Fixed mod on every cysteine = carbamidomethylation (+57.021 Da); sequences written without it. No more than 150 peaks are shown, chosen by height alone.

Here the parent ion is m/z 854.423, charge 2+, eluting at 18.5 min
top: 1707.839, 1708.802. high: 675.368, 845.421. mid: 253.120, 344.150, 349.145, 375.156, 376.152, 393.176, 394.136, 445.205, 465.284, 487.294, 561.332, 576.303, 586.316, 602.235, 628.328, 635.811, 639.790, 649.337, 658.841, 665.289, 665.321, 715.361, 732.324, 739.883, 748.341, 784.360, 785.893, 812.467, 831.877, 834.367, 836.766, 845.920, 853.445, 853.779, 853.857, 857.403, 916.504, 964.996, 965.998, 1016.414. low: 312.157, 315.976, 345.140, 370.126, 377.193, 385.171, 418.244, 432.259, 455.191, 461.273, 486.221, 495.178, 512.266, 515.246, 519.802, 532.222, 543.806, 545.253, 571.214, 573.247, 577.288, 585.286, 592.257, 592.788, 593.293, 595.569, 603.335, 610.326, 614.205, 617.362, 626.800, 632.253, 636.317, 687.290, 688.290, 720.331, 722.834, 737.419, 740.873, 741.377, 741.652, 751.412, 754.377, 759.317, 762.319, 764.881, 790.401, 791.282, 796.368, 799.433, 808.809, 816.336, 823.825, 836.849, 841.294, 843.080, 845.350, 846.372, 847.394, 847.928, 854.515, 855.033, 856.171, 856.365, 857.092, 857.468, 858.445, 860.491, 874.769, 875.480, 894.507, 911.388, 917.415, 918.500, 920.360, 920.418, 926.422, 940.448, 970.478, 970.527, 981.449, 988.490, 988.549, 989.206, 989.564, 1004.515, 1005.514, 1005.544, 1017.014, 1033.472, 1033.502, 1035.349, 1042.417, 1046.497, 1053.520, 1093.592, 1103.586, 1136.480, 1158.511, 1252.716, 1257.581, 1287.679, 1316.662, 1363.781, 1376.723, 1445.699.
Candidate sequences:
#1 QTYPDVESIVVDGASK	90%
Modifications: none
Calculated mass: 1706.8363 Da
Bonds covered: 9 of 15
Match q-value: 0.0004
Protein match: Glycosyl transferase family 2 (Amuc_2081, B2UPB9)
Location: 26-41
Taxon: Akkermansia muciniphila
Matched peaks:
| m/z | ion |
|---|---|
| 576.303 | y6 |
| 675.368 | y7 |
| 875.480 | y9 |
| 1004.515 | y10 |
| 1103.586 | y11 |
| 739.883 | y14 2+ |
| 790.401 | y15 2+ |
| 393.176 | b3 |
| 920.418 | b8 |
| 1033.502 | b9 |
| 857.468 | y9-H2O |
| 858.445 | y9-NH3 |
| 649.337 | y13-H2O 2+ |
| 376.152 | b3-NH3 |
| 687.290 | b6-NH3 |
| 816.336 | b7-NH3 |
| 845.421 | p-H2O 2+ |
| 845.920 | p-H2O 2+ isotope |

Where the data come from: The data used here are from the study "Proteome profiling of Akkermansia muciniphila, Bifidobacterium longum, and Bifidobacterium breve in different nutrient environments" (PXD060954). organism=Akkermansia muciniphila ATCC BAA-835. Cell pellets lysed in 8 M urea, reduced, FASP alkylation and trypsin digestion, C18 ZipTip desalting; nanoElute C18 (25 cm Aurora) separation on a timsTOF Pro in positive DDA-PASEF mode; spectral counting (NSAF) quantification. Conditions of this sample: strain: ATCC BAA-835; treatment: monoculture; medium: BHI base medium; material: cell pellet; time: 24 h. Digested with trypsin. Data acquired on timsTOF Pro.